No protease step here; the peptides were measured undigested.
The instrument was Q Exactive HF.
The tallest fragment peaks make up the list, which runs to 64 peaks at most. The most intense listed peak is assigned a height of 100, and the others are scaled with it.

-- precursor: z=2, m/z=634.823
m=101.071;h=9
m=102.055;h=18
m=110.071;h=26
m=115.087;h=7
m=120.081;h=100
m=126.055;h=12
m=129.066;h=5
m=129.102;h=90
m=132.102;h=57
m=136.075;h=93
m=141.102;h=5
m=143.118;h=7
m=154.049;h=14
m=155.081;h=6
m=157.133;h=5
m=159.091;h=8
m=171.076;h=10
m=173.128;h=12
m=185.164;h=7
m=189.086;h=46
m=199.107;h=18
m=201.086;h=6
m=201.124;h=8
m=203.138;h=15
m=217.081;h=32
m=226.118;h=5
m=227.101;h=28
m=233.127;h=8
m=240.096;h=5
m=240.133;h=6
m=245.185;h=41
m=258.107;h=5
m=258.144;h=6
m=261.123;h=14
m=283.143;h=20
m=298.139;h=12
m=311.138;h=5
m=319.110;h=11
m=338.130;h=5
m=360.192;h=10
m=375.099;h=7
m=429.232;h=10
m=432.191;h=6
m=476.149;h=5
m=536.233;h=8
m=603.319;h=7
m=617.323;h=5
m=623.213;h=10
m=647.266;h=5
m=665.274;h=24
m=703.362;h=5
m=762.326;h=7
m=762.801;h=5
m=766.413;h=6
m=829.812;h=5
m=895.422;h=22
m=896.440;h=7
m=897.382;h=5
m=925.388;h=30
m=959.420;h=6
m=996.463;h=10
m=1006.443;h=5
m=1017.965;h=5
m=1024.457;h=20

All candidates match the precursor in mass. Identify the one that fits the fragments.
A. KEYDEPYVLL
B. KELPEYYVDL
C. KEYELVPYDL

The answer is A, KEYDEPYVLL.

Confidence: 99%
Matched peaks: Imm-Y at 136.08, y1 at 132.10, y2 at 245.19, b7 at 925.39, b5 at 665.27, b8 at 1024.46, Imm-E at 102.06, internal-PYV at 360.19, a8 at 996.46, b4 at 536.23, b6 at 762.33, b2-H2O at 240.13, b2 at 258.14, b8-H2O at 1006.44, b5-H2O at 647.27